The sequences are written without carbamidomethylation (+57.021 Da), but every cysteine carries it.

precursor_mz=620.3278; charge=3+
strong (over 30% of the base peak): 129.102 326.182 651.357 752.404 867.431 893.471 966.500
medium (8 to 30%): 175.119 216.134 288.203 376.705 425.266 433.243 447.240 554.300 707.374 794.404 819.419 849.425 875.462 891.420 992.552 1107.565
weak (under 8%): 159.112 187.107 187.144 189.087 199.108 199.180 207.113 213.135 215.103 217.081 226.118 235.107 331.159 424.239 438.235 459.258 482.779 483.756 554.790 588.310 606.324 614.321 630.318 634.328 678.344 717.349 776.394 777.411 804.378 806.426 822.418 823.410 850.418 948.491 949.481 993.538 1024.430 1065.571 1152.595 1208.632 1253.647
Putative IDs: {"SKDKFTSVVDTPEHLR": "almost certain"}
Chemical formula: C81H131N23O27 | Calculated mass: 1857.9585 Da | Explained intensity: 76% | Cleavages seen: 14 of 15 | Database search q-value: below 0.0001 | Organism: Mus musculus | Precursor neutral mass: 1857.962 Da | Order taken from the database: S1-K2
Identified fragments: 159.11 internal SV-CO, 175.12 y1, 187.11 internal SV, 189.09 internal TS, 199.11 b2-NH3, 213.14 y3++, 215.10 internal VD, 216.13 b2, 217.08 internal DT, 288.20 y2, 326.18 y5++, 331.16 b3, 376.71 y6++, 425.27 y3, 438.24 b8-H2O++, 447.24 b8++, 459.26 b4, 483.76 y8++, 554.30 y4, 588.31 b5-H2O, 606.32 b5, 614.32 p-H2O+++, 634.33 y5-NH3, 651.36 y5, 707.37 b6, 752.40 y6, 776.39 b7-H2O, 794.40 b7, 822.42 y14++, 849.43 y7-H2O, 867.43 y7, 875.46 b8-H2O, 893.47 b8, 948.49 y8-H2O, 949.48 y8-NH3, 966.50 y8, 1065.57 y9, 1107.57 b10, 1152.60 y10, 1253.65 y11

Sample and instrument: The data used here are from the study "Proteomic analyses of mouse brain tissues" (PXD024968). This sample is of Mus musculus origin. The protease here was trypsin. The peptide ions were fragmented by HCD; the mass spectrometer was Q Exactive HF.